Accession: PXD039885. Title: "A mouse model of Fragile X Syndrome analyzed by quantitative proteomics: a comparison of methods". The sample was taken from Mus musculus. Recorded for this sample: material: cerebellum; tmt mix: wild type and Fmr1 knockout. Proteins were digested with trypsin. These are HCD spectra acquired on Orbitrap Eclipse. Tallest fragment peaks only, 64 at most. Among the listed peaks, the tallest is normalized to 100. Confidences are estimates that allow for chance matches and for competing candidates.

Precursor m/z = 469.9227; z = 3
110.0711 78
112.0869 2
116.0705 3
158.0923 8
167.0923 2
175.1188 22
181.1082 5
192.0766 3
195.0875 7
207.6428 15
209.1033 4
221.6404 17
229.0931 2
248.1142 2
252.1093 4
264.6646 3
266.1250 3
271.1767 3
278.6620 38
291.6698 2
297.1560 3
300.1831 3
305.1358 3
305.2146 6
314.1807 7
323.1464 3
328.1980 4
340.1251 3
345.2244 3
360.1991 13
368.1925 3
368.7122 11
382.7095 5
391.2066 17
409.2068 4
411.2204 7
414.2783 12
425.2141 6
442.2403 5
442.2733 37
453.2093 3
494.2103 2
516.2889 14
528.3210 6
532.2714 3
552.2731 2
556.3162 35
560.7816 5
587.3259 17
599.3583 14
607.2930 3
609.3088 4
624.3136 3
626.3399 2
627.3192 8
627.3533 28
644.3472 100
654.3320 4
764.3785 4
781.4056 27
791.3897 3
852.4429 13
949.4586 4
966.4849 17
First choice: (tmtpro)-HNAHGAGNGLR, probability 0.99
Molecular formula: C52[13C]7H95N21[15N]2O17; Taxon: Mus musculus; Measured neutral mass: 1406.746 Da
Assignments: imm(H) at 110.0711 | imm(R-NH3) at 112.0869 | y1-NH3 at 158.0923 | int HG-CO at 167.0923 | y1 at 175.1188 | int AH-CO at 181.1082 | int HG at 195.0875 | int AH at 209.1033 | b1²⁺ at 221.6404 | int GNG at 229.0931 | int AHG at 266.1250 | y2-NH3 at 271.1767 | b2²⁺ at 278.6620 | whole tag at 305.2146 | b3²⁺ at 314.1807 | int NAH at 323.1464 | y3-NH3 at 328.1980 | y3 at 345.2244 | b4²⁺ at 382.7095 | y8²⁺ at 391.2066 | b5²⁺ at 411.2204 | a1 at 414.2783 | y4-NH3 at 442.2403 | b1 at 442.2733 | y5 at 516.2889 | a2 at 528.3210 | b8²⁺ at 532.2714 | b9-NH3²⁺ at 552.2731 | b2 at 556.3162 | b9²⁺ at 560.7816 | y6 at 587.3259 | a3 at 599.3583 | y7-NH3 at 627.3192 | b3 at 627.3533 | y7 at 644.3472 | y8-NH3 at 764.3785 | y8 at 781.4056 | y9 at 852.4429 | y10-NH3 at 949.4586 | y10 at 966.4849